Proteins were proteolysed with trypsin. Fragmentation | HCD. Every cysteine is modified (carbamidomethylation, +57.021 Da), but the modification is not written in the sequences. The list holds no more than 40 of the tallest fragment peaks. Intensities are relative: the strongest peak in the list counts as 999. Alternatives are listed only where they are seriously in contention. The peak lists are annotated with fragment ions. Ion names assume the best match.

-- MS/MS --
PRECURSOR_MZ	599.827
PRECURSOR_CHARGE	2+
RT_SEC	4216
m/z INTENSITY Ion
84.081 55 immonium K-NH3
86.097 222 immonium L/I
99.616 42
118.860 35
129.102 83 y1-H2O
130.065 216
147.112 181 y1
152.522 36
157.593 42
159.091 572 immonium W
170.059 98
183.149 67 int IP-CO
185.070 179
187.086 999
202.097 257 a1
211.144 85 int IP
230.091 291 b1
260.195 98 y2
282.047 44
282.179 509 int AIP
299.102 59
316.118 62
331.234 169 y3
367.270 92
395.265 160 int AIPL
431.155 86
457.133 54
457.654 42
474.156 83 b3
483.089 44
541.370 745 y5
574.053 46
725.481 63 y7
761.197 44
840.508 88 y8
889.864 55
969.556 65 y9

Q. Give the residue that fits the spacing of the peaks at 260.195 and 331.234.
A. The distance between the peaks is 71.039, which fits the residue mass of alanine (A), 71.037.

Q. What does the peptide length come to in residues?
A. 10 residues.

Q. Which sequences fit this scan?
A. [Carbamyl]-WEDAIPLALK (confidence 99%)

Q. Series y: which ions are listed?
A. y1, y2, y3, y5, y7, y8 and y9.

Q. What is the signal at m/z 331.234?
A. Identity of m/z 331.234: y3 - the last 3 residues (ALK), charge 1+.